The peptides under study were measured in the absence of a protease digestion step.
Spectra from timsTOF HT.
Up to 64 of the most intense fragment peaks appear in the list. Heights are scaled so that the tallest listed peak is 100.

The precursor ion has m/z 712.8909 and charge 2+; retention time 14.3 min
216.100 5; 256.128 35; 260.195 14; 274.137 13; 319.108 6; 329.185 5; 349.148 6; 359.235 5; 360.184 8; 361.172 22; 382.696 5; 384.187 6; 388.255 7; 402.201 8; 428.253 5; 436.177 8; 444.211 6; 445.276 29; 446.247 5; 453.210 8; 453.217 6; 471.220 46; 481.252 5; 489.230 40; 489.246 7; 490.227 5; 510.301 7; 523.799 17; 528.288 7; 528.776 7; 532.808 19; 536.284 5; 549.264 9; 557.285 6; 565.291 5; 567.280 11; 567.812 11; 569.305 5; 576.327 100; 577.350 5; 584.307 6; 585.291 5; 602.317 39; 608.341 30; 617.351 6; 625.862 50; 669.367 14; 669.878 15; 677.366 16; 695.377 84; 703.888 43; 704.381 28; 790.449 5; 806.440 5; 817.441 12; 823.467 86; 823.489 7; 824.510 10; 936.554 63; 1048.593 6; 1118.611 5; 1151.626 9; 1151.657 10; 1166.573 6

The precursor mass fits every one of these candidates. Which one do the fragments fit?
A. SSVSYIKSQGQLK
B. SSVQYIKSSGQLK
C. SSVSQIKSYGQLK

Option C, SSVSQIKSYGQLK. In terms of matched b and y ions, the counts are 10 for A, 10 for B and 17 for C.

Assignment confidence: 0.99
Peak assignments: int. SQ (216.10); b3-H2O (256.13); y2 (260.20); b3 (274.14); int. SQI (329.19); int. YGQ (349.15); b4 (361.17); y3 (388.26); int. SVSQ (402.20); y4-NH3 (428.25); y4 (445.28); b5-H2O (471.22); b5 (489.23); y9-H2O^2+ (523.80); y9^2+ (532.81); y10-NH3^2+ (567.81); y10^2+ (576.33); b6-H2O (584.31); b6-NH3 (585.29); b6 (602.32); y5 (608.34); y11-NH3^2+ (617.35); y11^2+ (625.86); y12^2+ (669.37); y6-H2O (677.37); y6 (695.38); parent-H2O^2+ (703.89); parent-NH3^2+ (704.38); y7-NH3 (806.44); b8 (817.44); y7 (823.47); y8 (936.55); y10 (1151.66)